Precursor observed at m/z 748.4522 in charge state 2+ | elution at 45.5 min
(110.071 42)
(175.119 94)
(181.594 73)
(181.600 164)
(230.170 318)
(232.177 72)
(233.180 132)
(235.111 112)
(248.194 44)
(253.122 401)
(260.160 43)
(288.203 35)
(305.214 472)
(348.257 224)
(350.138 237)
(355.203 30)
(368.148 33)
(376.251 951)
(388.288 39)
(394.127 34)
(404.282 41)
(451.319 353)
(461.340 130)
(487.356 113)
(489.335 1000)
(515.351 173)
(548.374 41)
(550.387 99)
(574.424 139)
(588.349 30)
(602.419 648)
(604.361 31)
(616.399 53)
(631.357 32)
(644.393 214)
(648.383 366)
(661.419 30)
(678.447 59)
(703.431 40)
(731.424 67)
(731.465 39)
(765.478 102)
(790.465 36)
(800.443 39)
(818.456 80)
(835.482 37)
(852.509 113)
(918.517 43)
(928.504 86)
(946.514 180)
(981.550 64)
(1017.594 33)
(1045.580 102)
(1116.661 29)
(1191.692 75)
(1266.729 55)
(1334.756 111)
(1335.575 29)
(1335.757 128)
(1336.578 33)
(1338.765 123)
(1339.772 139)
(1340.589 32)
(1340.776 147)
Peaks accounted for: 305.214 cleaved tag, 451.319 y1, 644.393 b3, 946.514 b6, 515.351 b2, 852.509 y5, 487.356 a2, 1045.580 b7, 765.478 y4, 550.387 y2, 928.504 b6-H2O, 818.456 b5, 731.424 b4, 981.550 y6, 678.447 y3, 616.399 a3, 918.517 a6, 703.431 a4, 800.443 b5-H2O, 835.482 y5-NH3, 790.465 a5, 1017.594 a7, 661.419 y3-NH3
Best candidate: [TMTpro]-PLESSQVK[TMTpro] 99%
Calculated mass: 1494.8903 Da
Explained intensity: 29%
Cleavages seen: 6 of 7
Order not shown by the fragments: P1-L2

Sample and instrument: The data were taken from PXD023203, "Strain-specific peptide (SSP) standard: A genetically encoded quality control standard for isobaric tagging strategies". The sample material stems from Mus musculus. Conditions of this sample: material: liver; mixed channels: liver from 8 mouse strains (129S1/SvImJ, A/J, C57BL/6J, CAST/EiJ, NOD/ShiLtJ, NZO/HlLtJ, PWK/PhJ, WSB/EiJ). Digested with trypsin. MS2 spectra: HCD, acquired on Orbitrap Eclipse.